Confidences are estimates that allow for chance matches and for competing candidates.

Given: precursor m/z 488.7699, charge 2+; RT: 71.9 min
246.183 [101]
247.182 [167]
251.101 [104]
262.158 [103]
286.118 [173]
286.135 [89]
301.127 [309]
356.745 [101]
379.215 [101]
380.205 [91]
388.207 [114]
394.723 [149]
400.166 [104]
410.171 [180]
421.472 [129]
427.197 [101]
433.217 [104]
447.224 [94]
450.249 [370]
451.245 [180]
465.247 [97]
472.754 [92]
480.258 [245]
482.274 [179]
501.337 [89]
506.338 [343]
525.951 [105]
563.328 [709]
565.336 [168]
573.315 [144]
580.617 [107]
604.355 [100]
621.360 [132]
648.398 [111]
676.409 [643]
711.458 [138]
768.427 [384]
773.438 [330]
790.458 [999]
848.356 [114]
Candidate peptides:
  WNILAGFR | about even, 50%
  WNIIAGFR | about even, 50%
Assigned peaks (top candidate): y7 (790.458) | y5 (563.328) | y6 (676.409) | y4 (450.249) | y7-NH3 (773.438) | b2 (301.127) | precursor-NH3^2 (480.258) | y4-NH3 (433.217) | y3 (379.215)

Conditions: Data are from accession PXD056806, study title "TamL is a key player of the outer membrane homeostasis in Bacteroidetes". The sample analysed here came from Flavobacterium johnsoniae. Experimental condition: medium: CYE medium. The enzyme used for digestion was trypsin. Instrument: timsTOF Pro.